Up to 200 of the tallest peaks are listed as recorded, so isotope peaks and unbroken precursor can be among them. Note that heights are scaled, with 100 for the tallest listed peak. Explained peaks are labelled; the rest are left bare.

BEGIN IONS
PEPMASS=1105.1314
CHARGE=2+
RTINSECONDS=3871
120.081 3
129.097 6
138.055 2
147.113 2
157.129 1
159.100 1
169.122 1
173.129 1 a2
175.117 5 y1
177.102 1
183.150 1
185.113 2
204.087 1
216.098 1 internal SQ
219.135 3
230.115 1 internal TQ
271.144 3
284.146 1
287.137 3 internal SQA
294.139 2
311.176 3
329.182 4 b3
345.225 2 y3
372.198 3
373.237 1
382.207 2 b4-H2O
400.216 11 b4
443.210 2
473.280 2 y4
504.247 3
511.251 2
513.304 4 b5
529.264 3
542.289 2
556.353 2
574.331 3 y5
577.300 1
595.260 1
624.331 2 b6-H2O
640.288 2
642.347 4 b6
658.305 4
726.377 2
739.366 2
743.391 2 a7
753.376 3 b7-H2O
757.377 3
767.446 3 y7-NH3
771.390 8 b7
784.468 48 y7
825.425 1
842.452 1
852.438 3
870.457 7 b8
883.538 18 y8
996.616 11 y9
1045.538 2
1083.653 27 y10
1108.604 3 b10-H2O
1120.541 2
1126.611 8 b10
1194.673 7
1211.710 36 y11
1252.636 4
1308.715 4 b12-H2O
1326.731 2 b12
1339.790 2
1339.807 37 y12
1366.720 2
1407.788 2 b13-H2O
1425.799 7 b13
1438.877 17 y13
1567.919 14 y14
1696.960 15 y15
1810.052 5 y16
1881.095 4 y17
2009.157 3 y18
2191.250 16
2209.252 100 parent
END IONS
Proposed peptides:
* LSQALEEVKQSIVPLTQGLR | 0.99
Mods: none
Molecular formula: C97H169N27O31
Calculated monoisotopic mass: 2208.2478 Da
Share of listed intensity explained: 80%
Backbone bonds with an ion: 16 of 19
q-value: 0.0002
Precursor neutral mass: 2208.248 Da
Stretches of unproven order: L1-S2, P14-L15, G18-L19

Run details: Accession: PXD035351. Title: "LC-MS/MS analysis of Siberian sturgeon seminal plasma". The analysed material came from Acipenser baerii. The sample: material: seminal plasma; treatment: LH-RH injection. The protease here was trypsin. Instrument: Orbitrap Exploris 480.